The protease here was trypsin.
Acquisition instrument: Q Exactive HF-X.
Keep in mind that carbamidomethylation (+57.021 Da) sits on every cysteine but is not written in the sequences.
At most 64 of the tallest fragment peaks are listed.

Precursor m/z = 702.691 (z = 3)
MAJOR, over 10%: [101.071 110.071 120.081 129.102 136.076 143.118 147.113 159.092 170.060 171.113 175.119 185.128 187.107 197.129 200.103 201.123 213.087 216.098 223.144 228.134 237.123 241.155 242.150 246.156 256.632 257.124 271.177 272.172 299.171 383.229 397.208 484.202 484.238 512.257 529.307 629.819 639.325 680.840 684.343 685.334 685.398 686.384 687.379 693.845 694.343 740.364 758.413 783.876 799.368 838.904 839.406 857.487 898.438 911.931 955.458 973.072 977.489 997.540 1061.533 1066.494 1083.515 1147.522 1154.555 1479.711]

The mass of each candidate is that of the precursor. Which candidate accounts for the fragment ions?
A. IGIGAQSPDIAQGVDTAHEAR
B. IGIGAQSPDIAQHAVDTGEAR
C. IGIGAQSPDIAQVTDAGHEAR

Choice A (IGIGAQSPDIAQGVDTAHEAR).

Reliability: 0.99
Labelled peaks: y1 (175.119), y2 (246.156), y4 (512.257), y4 2+ (256.632), y6 (684.343), y7 (799.368), y8 (898.438), y9 (955.458), y10 (1083.515), y11 (1154.555), y14 (1479.711), y14 2+ (740.364), y15 2+ (783.876), y18 2+ (911.931), b2 (171.113), y10-NH3 (1066.494), y16-H2O 2+ (838.904), a2 (143.118), GIG internal (228.134), IGA internal (242.150), GAQ internal (257.124), GIGA internal (299.171), PDIA internal (397.208), imm. Q (101.071), imm. H (110.071), y16-H2O 2+ 13C (839.406)